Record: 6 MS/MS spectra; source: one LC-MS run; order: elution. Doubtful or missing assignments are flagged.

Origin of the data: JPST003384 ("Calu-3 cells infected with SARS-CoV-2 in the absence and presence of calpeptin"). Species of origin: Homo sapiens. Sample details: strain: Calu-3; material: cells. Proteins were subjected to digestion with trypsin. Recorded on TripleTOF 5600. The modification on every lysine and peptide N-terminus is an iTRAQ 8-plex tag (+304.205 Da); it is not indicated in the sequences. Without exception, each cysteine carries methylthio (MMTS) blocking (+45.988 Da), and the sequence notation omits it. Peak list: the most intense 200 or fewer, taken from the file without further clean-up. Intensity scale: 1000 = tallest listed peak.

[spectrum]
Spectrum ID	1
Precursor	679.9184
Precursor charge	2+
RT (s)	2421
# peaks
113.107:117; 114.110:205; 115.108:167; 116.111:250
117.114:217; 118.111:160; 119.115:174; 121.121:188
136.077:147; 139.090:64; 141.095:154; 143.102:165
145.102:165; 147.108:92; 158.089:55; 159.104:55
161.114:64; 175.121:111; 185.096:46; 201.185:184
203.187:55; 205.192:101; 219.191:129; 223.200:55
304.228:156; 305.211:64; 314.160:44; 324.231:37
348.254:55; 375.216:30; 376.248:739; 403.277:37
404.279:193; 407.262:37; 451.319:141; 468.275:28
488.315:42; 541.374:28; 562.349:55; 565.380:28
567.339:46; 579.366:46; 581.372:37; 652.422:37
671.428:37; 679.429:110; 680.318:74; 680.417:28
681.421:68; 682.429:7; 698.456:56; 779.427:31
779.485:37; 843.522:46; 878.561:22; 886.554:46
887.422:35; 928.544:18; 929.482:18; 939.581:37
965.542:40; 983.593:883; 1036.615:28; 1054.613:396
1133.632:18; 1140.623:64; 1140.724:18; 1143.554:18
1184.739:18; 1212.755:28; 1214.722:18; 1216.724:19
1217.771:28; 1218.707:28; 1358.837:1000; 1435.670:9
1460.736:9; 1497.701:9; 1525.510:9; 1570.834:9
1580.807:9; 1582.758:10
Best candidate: unknown
Precursor neutral mass: 1357.822 Da

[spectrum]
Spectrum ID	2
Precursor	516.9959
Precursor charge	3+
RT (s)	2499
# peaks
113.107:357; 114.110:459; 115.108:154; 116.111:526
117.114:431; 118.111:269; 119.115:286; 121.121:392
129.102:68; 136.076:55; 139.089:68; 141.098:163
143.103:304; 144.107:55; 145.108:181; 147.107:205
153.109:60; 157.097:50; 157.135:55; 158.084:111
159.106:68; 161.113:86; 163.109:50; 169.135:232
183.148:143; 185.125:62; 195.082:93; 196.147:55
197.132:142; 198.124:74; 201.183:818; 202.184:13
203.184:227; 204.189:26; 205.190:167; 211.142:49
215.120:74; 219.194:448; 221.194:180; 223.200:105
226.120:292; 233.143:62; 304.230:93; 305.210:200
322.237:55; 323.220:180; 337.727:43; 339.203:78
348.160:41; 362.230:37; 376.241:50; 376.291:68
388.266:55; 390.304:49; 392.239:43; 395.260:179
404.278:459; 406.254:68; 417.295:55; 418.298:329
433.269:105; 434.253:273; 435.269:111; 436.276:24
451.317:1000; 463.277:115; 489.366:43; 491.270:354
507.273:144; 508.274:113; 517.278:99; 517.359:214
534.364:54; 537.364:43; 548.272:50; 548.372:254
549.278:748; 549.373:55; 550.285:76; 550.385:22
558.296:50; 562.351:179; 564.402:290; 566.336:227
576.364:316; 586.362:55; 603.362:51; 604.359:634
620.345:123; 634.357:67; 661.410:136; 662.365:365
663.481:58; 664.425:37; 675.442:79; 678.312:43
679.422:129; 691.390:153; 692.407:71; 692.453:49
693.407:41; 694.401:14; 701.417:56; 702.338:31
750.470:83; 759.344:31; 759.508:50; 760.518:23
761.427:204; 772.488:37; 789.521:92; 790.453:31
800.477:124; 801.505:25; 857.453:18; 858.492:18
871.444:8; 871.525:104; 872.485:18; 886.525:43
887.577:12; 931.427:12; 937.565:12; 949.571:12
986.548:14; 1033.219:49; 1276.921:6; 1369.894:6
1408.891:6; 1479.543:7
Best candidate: unknown
Precursor neutral mass: 1547.966 Da

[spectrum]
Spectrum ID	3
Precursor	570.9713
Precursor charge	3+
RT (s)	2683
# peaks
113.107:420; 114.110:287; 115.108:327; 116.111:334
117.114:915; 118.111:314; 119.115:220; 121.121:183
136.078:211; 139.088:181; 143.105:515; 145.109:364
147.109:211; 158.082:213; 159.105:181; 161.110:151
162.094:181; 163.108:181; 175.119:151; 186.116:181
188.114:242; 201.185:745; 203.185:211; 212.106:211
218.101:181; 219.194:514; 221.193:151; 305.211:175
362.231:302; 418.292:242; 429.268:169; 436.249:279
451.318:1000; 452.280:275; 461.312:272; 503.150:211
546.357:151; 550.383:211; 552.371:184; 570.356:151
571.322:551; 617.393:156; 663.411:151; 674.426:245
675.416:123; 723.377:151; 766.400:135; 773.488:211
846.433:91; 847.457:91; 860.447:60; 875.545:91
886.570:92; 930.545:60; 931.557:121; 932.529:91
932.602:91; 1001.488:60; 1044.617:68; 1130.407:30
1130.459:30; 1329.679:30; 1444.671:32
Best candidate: no confident match
Precursor neutral mass: 1709.892 Da

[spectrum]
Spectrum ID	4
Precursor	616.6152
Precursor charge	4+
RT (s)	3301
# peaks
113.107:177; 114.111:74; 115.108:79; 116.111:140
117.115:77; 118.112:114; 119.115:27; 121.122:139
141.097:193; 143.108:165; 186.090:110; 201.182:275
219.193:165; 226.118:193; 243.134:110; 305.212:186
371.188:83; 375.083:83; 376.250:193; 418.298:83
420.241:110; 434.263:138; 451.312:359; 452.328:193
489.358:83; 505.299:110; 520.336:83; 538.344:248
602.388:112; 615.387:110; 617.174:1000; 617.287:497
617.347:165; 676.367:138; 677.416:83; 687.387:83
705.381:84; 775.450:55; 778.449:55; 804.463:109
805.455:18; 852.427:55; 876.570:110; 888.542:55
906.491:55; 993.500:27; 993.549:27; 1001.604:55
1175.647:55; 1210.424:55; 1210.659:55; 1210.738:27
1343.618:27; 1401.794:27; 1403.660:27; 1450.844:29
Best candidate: AELSVLEQLNVSPQISK
Conf.: tentative
Competing matches: n/a
Precursor neutral mass: 2462.432 Da
Matched peaks:
113.107	tag reporter
114.111	tag reporter
115.108	tag reporter
116.111	tag reporter
117.115	tag reporter
118.112	tag reporter
119.115	tag reporter
121.122	tag reporter
305.212	tag ion
376.250	b1
451.312	y1
505.299	b2
520.336	y2-H2O
538.344	y2
687.387	b4-H2O
804.463	b5
1401.794	b10

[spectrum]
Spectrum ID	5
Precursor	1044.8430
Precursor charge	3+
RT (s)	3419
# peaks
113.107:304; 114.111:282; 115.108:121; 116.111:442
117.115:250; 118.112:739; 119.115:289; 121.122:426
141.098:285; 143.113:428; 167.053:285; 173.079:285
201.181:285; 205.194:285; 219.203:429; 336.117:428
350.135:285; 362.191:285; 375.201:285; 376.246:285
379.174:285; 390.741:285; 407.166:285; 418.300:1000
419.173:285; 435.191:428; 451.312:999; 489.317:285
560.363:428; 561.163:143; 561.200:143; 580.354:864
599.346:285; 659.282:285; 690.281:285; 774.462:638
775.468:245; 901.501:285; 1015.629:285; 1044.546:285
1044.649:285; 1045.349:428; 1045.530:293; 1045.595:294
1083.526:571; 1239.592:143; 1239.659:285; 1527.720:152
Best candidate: unidentified
Precursor neutral mass: 3131.507 Da

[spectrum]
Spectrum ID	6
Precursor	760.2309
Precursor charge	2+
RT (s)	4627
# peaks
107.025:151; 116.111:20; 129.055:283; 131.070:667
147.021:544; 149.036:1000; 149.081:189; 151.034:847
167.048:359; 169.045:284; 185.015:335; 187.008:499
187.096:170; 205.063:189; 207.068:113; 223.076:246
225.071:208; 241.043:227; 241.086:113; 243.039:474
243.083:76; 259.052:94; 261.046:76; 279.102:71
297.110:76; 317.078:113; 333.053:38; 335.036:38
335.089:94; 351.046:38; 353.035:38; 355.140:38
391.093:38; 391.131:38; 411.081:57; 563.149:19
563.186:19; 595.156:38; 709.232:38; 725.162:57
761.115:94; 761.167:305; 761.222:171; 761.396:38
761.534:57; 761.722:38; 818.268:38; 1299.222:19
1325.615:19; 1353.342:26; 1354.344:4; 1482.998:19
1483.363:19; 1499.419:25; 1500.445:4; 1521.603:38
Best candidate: not identified
Precursor neutral mass: 1518.447 Da